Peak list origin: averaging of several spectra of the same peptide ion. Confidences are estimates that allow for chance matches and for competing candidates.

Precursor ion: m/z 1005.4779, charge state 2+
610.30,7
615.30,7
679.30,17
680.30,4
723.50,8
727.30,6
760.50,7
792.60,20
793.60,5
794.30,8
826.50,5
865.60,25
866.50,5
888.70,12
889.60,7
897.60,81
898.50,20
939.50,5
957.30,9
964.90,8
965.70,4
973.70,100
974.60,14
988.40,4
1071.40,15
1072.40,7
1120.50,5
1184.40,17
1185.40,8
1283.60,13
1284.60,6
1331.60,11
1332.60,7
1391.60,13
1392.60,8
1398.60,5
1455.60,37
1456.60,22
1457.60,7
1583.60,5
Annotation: 679.30: y5; 794.30: y6 +D; 957.30: y7 +Y; 1071.40: y8 +N; 1184.40: y9 +L; 1283.60: y10 +V; 1398.60: y11 +D; 1455.60: y12 +G; 1583.60: y13 +K; 792.60: y13^2+; 897.60: y15^2+ +PI; 727.30: b7; 826.50: b8 +V; 939.50: b9 +L; 1331.60: b12 +NYD; 680.30: y5 isotope; 1072.40: y8 isotope; 1185.40: y9 isotope; 1284.60: y10 isotope; 1332.60: b12 isotope; 1456.60: y12 isotope
Best match: SEPIKGDVLNYDEVM[Oxidation]ER, probability 99%
Matched intensity: 54% | Backbone bonds with an ion: 10 of 16 | Protein: Formate acetyltransferase 1 (pflB, P09373) | Protein's organism: Escherichia coli | Residues whose order the peaks leave open: S1-E2, P3-I4, E13-R17

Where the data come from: Sampled organism(s): Escherichia coli. Fragmentation technique: CID. Fragment masses are of low resolution, good to about 0.5 m/z.